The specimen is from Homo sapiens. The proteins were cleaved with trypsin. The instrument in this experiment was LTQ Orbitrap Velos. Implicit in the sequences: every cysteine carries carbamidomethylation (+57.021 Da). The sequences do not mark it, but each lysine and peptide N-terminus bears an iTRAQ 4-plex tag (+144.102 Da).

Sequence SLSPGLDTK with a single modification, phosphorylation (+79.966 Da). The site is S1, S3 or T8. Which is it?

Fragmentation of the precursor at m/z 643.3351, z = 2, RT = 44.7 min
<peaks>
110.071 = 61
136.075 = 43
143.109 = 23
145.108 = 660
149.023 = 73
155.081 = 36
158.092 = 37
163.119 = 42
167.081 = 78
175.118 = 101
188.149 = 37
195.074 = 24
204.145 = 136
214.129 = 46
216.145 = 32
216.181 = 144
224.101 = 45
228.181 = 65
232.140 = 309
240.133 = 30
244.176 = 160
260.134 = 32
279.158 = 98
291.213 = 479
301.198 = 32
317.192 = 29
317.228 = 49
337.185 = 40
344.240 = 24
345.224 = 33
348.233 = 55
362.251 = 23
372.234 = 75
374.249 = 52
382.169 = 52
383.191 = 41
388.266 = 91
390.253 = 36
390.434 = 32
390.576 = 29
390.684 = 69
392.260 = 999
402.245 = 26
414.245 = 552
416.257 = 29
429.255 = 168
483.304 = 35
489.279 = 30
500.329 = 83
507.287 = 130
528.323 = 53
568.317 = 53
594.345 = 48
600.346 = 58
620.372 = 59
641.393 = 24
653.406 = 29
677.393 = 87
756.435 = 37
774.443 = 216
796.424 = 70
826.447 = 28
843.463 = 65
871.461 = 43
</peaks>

Judged by b1 at 232.140 and b2 at 345.224, the fit is to S3 and not to S1. Ion evidence (y2 at 392.260, y3 at 507.287 and y6 at 774.443) fits S3, not T8. The modification lies on S3, hence SLS[Phospho]PGLDTK.

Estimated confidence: firm
Fragment ions: 145.108 cleaved tag; 155.081 int(PG); 204.145 a1; 232.140 b1; 291.213 y1; 317.228 a2; 345.224 b2; 374.249 y2-H2O; 383.191 int(PGLD); 392.260 y2; 414.245 b3-H3PO4; 489.279 y3-H2O; 507.287 y3; 568.317 b5-H3PO4; 594.345 p-H3PO4²⁺; 620.372 y4; 677.393 y5; 756.435 y6-H2O; 774.443 y6; 796.424 b7-H3PO4; 843.463 y7-H3PO4